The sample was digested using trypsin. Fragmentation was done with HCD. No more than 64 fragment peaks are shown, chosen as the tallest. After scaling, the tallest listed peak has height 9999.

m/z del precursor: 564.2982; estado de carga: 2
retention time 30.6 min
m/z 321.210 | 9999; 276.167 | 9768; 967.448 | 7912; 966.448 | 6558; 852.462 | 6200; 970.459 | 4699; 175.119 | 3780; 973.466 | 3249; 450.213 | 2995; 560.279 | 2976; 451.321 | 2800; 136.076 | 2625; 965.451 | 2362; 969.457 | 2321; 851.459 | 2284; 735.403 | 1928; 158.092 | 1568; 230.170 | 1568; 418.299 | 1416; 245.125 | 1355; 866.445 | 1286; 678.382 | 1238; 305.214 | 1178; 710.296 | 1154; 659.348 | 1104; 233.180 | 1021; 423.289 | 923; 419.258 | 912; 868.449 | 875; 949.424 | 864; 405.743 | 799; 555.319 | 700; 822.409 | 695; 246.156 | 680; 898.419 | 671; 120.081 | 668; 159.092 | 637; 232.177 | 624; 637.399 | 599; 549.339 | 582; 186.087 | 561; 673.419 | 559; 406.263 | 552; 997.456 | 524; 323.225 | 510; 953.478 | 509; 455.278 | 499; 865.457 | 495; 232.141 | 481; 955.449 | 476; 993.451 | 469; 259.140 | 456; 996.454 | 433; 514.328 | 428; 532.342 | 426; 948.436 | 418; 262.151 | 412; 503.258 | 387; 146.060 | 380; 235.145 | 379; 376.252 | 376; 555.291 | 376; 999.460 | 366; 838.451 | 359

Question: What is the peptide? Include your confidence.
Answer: [TMTpro]-IMEGMSR
Assignment confidence: 0.99
Runners-up: none

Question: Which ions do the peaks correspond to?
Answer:
  158.092 y1-NH3
  175.119 y1
  245.125 y2-NH3
  262.151 y2
  305.214 whole tag
  418.299 b1
  450.213 y4
  549.339 b2
  555.291 parent-H2O²⁺
  678.382 b3
  710.296 y6
  735.403 b4
  838.451 a5
  866.445 b5
  953.478 b6

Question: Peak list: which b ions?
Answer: b1, b2, b3, b4, b5 and b6.

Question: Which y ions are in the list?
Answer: y1, y2, y4 and y6.

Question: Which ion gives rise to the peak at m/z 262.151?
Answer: What appears at m/z 262.151 is y2, namely the last 2 residues (SR), charge 1+.